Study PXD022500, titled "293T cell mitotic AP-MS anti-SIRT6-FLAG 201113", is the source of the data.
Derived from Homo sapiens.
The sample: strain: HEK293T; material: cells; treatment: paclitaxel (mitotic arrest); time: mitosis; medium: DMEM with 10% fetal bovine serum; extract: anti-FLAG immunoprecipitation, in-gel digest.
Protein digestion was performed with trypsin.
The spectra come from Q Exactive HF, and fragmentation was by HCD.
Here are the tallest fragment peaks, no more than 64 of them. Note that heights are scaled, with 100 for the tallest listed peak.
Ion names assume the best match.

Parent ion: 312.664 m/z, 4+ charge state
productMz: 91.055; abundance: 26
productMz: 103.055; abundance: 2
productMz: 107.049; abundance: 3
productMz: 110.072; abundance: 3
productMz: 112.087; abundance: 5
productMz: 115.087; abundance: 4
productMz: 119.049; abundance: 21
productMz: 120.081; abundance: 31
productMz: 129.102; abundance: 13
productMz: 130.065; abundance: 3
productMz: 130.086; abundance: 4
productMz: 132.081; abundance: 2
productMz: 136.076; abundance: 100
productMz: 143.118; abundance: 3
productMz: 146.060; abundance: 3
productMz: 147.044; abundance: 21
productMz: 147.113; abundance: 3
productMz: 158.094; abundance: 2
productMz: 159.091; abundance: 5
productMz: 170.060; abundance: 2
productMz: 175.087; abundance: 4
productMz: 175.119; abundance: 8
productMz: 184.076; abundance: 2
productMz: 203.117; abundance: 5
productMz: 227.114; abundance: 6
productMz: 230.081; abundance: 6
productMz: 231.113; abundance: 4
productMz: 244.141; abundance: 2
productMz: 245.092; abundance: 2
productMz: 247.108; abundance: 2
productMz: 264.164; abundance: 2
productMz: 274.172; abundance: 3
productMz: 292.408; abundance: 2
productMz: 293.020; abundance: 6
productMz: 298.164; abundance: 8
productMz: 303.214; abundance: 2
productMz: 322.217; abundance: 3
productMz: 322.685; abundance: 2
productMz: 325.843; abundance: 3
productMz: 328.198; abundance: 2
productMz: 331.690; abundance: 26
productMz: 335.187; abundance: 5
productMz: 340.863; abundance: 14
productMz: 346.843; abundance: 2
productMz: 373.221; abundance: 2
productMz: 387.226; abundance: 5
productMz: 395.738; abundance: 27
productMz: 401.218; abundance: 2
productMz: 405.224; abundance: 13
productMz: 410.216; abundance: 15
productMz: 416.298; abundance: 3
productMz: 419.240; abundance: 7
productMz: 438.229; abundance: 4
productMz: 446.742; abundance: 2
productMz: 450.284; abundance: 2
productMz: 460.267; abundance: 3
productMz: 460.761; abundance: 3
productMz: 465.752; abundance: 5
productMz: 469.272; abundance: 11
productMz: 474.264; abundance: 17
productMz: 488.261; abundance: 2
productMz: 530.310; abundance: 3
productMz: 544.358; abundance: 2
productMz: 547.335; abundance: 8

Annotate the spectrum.
147.11: y1, 303.21: y2, 450.28: y3, 547.34: y4, 274.17: y4^2, 395.74: y6^2, 264.16: y6^3, 469.27: y7^2, 129.10: y1-18, 130.09: y1-17, 530.31: y4-17, 387.23: y6-17^2, 460.27: y7-18^2, 460.76: y7-17^2, 247.11: b2-64, 244.14: internal-SR, 488.26: internal-FSRP, 112.09: imm R-17, 120.08: imm F, 136.08: imm Y

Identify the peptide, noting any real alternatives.
YM[+15.9949]FSRPFRK [0.99]

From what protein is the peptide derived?
Large ribosomal subunit protein eL21 (RPL21, P46778), residues 13 to 21.

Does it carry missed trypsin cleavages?
Missed cleavage count: 1; located after R8.

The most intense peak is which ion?
m/z: 136.076 | Ion: imm Y | Description: the immonium ion of tyrosine

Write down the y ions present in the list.
y1, y2, y3, y4, y6 and y7.